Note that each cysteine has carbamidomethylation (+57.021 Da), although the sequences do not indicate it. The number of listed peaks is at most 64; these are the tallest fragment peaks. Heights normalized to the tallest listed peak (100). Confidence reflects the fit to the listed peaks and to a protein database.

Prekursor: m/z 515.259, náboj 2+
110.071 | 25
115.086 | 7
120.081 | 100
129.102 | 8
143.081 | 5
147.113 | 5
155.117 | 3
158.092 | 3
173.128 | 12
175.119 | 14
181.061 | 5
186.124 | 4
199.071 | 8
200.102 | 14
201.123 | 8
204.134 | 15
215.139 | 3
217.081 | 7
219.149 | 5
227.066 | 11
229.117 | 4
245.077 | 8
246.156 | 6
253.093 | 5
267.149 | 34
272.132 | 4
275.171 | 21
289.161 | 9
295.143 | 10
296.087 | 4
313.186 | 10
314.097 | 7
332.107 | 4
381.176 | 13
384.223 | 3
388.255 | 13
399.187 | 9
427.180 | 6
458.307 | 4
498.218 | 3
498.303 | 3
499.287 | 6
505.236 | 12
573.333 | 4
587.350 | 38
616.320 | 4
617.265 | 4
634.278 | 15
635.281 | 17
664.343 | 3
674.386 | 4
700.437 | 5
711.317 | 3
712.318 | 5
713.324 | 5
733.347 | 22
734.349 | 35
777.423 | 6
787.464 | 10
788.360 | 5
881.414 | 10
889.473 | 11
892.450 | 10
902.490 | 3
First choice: HDLENFVR
ID confidence: 98%
Next best: -
Modified residues: none; Elemental formula: C45H68N14O14; Calculated monoisotopic mass: 1028.5039 Da; Matched intensity: 24%; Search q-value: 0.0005; Source protein: Methylenetetrahydrofolate reductase (metF, Q1LS18); Residues: 148-155; Neutral mass: 1028.503 Da; Residues the ladder does not order: E4-V7
Labelled peaks:
  110.071 imm. H
  120.081 imm. F
  158.092 y(1)-NH3
  175.119 y(1)
  253.093 b(2)
  664.343 y(5)
  777.423 y(6)
  892.450 y(7)

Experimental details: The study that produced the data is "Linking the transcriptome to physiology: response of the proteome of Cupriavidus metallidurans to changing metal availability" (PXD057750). The specimen is from Cupriavidus metallidurans CH34. Sample details: medium: Tris-buffered mineral salt medium with sodium gluconate. The protein sample was treated with trypsin for digestion. The fragmentation method was HCD, and the measurements were made on Orbitrap Exploris 480.